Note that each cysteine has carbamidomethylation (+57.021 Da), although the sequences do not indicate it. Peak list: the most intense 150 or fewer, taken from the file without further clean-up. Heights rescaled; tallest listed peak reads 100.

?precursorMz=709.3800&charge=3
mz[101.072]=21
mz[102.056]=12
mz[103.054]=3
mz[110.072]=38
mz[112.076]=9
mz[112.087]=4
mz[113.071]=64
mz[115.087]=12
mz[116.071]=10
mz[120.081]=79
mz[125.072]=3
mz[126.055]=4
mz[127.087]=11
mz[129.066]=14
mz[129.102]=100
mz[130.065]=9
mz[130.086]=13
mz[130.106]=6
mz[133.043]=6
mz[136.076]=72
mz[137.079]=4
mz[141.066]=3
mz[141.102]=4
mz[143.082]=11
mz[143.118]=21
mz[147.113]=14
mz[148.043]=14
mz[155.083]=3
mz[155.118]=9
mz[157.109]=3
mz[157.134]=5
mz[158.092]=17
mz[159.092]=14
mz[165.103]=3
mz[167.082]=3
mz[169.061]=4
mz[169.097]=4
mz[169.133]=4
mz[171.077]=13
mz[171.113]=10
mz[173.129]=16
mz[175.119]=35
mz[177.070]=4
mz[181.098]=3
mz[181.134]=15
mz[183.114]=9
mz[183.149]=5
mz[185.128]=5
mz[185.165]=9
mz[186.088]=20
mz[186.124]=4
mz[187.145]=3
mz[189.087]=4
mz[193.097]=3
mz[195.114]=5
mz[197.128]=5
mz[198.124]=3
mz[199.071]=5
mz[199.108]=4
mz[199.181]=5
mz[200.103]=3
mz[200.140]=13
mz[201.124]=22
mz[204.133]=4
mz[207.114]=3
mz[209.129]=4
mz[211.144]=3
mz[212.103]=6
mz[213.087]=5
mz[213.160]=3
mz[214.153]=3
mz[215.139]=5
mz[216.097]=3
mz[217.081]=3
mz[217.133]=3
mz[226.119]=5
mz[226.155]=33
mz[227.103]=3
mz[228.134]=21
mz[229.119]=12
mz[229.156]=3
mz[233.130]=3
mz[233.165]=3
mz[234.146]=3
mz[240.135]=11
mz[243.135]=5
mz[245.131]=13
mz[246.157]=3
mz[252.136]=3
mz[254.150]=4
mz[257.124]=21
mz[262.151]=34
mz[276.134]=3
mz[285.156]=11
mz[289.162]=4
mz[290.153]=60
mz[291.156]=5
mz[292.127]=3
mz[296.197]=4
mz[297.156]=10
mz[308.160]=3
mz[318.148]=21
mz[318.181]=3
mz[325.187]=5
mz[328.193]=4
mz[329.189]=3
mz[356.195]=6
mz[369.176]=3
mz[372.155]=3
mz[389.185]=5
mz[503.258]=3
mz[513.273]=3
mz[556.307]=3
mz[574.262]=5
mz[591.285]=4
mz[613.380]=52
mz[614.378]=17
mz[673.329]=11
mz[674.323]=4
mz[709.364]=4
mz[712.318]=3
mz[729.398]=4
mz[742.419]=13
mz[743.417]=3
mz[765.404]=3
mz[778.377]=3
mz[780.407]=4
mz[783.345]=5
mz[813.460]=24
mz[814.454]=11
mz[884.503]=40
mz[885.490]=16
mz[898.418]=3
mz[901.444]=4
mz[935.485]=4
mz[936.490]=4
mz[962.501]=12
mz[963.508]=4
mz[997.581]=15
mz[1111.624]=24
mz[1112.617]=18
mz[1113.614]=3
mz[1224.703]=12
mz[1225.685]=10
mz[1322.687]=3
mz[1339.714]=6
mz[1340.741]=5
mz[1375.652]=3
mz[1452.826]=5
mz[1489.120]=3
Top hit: [+42.0106]-M[+15.9949]IASQVVDINLAAEPKVNR
Assignment confidence: almost certain, 99%
PTMs: acetylation on the N-terminus and oxidation on M1 | Calculated mass: 2125.1201 Da | Precursor error: -0.9 ppm | Share of listed intensity explained: 18% | Residues the ladder does not order: M1-D8, P15-V17
What each peak is: 101.072 [Q immonium]; 102.056 [E immonium]; 112.087 [R-NH3 immonium]; 157.109 [y_1-H2O]; 158.092 [y_1-NH3]; 175.119 [y_1]; 289.162 [y_2]; 613.380 [y_5]; 614.378 [y_5 13C]; 742.419 [y_6]; 743.417 [y_6 13C]; 813.460 [y_7]; 884.503 [y_8]; 997.581 [y_9]; 1111.624 [y_10]; 1224.703 [y_11]

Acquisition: The sample derives from Homo sapiens. Experimental condition: material: peripheral blood mononuclear cells; treatment: inflammatory stimulation; extract: nuclear proteins; method: Q Exactive LC-MS/MS. The digest was prepared with trypsin. Fragmentation: HCD.